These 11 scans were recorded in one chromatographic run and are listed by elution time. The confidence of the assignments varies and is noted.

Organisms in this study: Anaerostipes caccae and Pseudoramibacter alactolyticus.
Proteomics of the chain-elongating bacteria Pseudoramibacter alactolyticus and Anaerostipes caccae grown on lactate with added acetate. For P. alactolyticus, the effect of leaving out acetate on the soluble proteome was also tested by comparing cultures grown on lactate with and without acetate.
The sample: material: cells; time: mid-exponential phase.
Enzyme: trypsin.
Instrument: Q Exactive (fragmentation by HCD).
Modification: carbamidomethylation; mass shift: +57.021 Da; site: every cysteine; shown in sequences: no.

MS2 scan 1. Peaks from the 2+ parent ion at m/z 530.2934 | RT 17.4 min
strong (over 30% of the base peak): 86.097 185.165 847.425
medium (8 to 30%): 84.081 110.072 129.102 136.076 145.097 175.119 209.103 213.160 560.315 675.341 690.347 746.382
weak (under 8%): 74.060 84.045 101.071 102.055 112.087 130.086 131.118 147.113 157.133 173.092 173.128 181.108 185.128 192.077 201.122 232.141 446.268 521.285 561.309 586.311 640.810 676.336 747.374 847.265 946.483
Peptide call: IVTAN[+0.9840]NTIGR
Chance of being right: 90%
Other candidates: IVTANN[+0.9840]TIGR (prob. 10%)
Molecular formula: C44H78N14O16
Backbone bonds with an ion: 7 of 9
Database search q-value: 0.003
Taxon: Pseudoramibacter alactolyticus
Precursor neutral mass: 1058.572 Da
Interpreted peaks (best match): 74.060 = T immonium, 86.097 = L/I immonium, 112.087 = R-NH3 immonium, 145.097 = int TA-CO, 173.092 = int TA, 173.128 = int VT-CO, 175.119 = y1, 185.165 = a2, 201.122 = int VT, 213.160 = b2, 232.141 = y2, 446.268 = y4, 521.285 = precursor-H2O^2, 560.315 = y5, 675.341 = y6, 746.382 = y7, 847.425 = y8

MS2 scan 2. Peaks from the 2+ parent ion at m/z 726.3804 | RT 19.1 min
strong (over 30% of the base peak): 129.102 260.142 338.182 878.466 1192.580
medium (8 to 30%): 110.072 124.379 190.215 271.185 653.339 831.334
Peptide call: MKNAQGAVVVDYR via the M+1 peak
Chance of being right: 75%
Other candidates: MKN[+0.9840]AQGAVVVDYR (prob. 10%)
Taxon: Pseudoramibacter alactolyticus
Precursor neutral mass: 1450.746 Da (M+1 peak)
Interpreted peaks (best match): 260.142 = b2, 338.182 = y2, 878.466 = y8

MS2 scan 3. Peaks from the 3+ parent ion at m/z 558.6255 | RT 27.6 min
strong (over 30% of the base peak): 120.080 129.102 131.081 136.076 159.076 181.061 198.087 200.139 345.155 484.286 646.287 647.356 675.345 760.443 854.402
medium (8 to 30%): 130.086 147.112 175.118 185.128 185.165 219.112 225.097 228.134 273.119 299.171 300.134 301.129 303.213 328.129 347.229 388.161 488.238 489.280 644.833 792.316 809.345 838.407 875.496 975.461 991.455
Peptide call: SANIALLH[+15.9949]YADGEKR
Chance of being right: 35%
Other candidates: none
Precursor neutral mass: 1672.855 Da
Interpreted peaks: 131.081 = a2, 136.076 = Y immonium, 159.076 = b2, 175.118 = y1, 273.119 = b3, 299.171 = int ANI, 303.213 = y2, 388.161 = int H[+15.9949]YA, 489.280 = y4, 644.833 = y11^2, 675.345 = y6, 838.407 = y7, 991.455 = y8

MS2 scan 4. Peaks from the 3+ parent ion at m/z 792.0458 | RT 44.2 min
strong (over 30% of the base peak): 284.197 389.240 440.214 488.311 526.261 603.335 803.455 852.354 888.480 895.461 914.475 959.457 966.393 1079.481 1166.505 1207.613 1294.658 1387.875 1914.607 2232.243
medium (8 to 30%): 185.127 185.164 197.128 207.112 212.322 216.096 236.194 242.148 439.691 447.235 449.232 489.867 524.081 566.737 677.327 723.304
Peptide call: ADLGNHDENISFEQSIDVLEK via the M+1 peak
Chance of being right: 90%
Other candidates: none
Molecular formula: C101H157N27O39
Backbone bonds with an ion: 9 of 20
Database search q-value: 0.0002
Taxon: Pseudoramibacter alactolyticus
Precursor neutral mass: 2373.116 Da (M+1 peak)
Interpreted peaks: 216.096 = int QS, 389.240 = y3, 488.311 = y4, 603.335 = y5, 723.304 = b7, 803.455 = y7, 852.354 = b8, 914.475 = y8-NH3, 966.393 = b9, 1079.481 = b10, 1166.505 = b11, 1207.613 = y10, 1294.658 = y11

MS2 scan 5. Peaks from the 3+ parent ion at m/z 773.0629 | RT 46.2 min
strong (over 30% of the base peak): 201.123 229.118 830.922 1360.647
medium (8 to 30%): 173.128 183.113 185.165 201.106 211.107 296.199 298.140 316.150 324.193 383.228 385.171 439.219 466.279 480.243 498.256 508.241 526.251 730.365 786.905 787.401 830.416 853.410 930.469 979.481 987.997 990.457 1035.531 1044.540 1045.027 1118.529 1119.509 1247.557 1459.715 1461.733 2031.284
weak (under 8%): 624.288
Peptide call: EVLDSLSIVIEQHEEEYRK via the M+1 peak
Chance of being right: 99%
Other candidates: none
Molecular formula: C101H162N26O36
Backbone bonds with an ion: 12 of 18
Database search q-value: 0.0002
Taxon: Pseudoramibacter alactolyticus
Precursor neutral mass: 2316.167 Da (M+1 peak)
Interpreted peaks: 201.123 = a2, 211.107 = b2-H2O, 229.118 = b2, 298.140 = int LDS-H2O, 316.150 = int LDS, 324.193 = b3-H2O, 439.219 = b4-H2O, 466.279 = y3, 526.251 = b5-H2O, 624.288 = y9^2, 730.365 = y11^2, 786.905 = y12^2, 787.401 = y12^2 13C, 830.416 = y13^2, 830.922 = y13^2 13C, 853.410 = y6, 930.469 = y15^2, 979.481 = y16-NH3^2, 987.997 = y16^2, 990.457 = y7, 1035.531 = y17-H2O^2, 1044.540 = y17^2, 1118.529 = y8, 1247.557 = y9, 1360.647 = y10, 1459.715 = y11

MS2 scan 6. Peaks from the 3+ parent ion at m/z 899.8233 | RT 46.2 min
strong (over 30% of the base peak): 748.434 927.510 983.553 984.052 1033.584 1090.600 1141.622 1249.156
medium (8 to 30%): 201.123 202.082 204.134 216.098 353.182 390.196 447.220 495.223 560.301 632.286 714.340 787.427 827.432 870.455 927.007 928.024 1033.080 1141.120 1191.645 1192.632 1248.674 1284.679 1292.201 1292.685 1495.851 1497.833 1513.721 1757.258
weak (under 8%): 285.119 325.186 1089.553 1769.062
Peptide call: LSNTTDVILEDVRVPKENLLGGEGK via the M+1 peak
Chance of being right: 98%
Other candidates: none
Molecular formula: C116H198N32O41
Backbone bonds with an ion: 16 of 24
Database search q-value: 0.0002
Taxon: Pseudoramibacter alactolyticus
Precursor neutral mass: 2696.448 Da (M+1 peak)
Interpreted peaks: 201.123 = b2, 202.082 = int SN, 204.134 = y2, 216.098 = int NT, 390.196 = y4, 447.220 = y5, 560.301 = y6, 632.286 = b6, 714.340 = b7-NH3, 748.434 = y14^2, 787.427 = y8, 870.455 = y16^2, 927.007 = y17^2, 927.510 = y17^2 13C, 983.553 = y18^2, 984.052 = y18^2 13C, 1033.080 = y19^2, 1033.584 = y19^2 13C, 1090.600 = y20^2, 1141.120 = y21^2, 1141.622 = y11, 1191.645 = y22^2, 1248.674 = y23^2, 1292.201 = y24^2, 1495.851 = y14

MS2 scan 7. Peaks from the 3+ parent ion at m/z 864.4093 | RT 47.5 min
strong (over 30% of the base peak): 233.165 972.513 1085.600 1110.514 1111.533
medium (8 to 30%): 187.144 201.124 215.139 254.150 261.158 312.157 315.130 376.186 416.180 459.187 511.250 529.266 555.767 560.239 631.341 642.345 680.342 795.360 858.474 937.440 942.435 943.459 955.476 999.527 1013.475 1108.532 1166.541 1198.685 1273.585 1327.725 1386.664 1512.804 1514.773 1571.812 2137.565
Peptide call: FIDPVM[+15.9949]ADN[+0.9840]GKLYPAFDEAYAAR
Chance of being right: 90%
Other candidates: none
Molecular formula: C118H171N27O37S
Backbone bonds with an ion: 11 of 22
Taxon: Pseudoramibacter alactolyticus
Precursor neutral mass: 2590.206 Da
Interpreted peaks: 233.165 = a2, 261.158 = b2, 312.157 = int DPV, 376.186 = b3, 416.180 = int DN[+0.9840]GK, 555.767 = y10^2, 560.239 = int PAFDE, 680.342 = y6, 795.360 = y7, 942.435 = y8, 1013.475 = y9, 1108.532 = y20^2, 1110.514 = y10, 1273.585 = y11, 1386.664 = y12, 1514.773 = y13, 1571.812 = y14

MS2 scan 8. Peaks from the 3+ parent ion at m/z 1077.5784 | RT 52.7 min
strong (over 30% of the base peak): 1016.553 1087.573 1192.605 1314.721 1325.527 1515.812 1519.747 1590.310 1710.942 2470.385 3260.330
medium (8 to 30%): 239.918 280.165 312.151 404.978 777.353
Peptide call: IGMTQIFQEDGTVVPVTVVQAGPCTVVQKK via the M+1 peak
Chance of being right: 60%
Other candidates: none
Precursor neutral mass: 3229.713 Da (M+1 peak)
Interpreted peaks: 1016.553 = y9, 1087.573 = y10, 1314.721 = y12, 1519.747 = b14, 1710.942 = y16

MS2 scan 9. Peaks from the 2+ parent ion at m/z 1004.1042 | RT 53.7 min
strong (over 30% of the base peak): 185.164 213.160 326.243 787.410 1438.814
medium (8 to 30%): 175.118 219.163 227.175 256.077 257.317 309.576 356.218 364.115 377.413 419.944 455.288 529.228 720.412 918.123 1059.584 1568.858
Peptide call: IVLLEPLGIGQEKLDALGK via the M+1 peak
Chance of being right: 60%
Other candidates: none
Precursor neutral mass: 2006.194 Da (M+1 peak)
Interpreted peaks: 185.164 = a2, 213.160 = b2, 227.175 = int LL, 326.243 = b3, 356.218 = int LLE, 455.288 = int VLLE, 1438.814 = y14

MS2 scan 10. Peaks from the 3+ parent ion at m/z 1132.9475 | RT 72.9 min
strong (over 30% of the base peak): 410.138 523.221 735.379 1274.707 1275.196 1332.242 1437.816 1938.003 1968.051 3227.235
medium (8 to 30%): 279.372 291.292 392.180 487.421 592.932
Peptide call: MYDIIVIGGGPAGLAAAVEAQKEGVDNILILER via the M+1 peak
Chance of being right: 50%
Other candidates: MYDIIVIGGGPAGLAAAVEAQKEGVDN[+0.9840]ILILER (prob. 5%)
Precursor neutral mass: 3395.821 Da (M+1 peak)
Interpreted peaks (best match): 392.180 = int YDI, 410.138 = b3, 523.221 = b4, 735.379 = b6, 1274.707 = y26^2, 1968.051 = y18

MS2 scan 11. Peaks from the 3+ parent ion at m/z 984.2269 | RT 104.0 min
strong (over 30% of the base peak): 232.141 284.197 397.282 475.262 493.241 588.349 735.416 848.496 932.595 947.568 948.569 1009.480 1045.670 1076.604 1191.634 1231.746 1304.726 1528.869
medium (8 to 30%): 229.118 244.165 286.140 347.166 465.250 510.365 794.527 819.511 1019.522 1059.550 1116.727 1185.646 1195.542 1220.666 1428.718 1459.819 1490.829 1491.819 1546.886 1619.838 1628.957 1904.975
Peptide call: ALVLIATHLIADVESVLDEVIFIKDGR via the M+1 peak
Chance of being right: 99%
Other candidates: none
Molecular formula: C135H225N33O40
Backbone bonds with an ion: 21 of 26
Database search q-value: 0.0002
Taxon: Pseudoramibacter alactolyticus
Precursor neutral mass: 2949.659 Da (M+1 peak)
Interpreted peaks: 229.118 = int VE, 232.141 = y2, 284.197 = b3, 286.140 = int ADV, 347.166 = y3, 397.282 = b4, 475.262 = y4, 510.365 = b5, 588.349 = y5, 735.416 = y6, 819.511 = b8, 848.496 = y7, 932.595 = b9, 947.568 = y8, 948.569 = y8 13C, 1045.670 = b10, 1076.604 = y9, 1116.727 = b11, 1191.634 = y10, 1220.666 = y22^2, 1231.746 = b12, 1304.726 = y11, 1490.829 = y13, 1528.869 = b15-H2O, 1546.886 = b15, 1619.838 = y14, 1904.975 = y17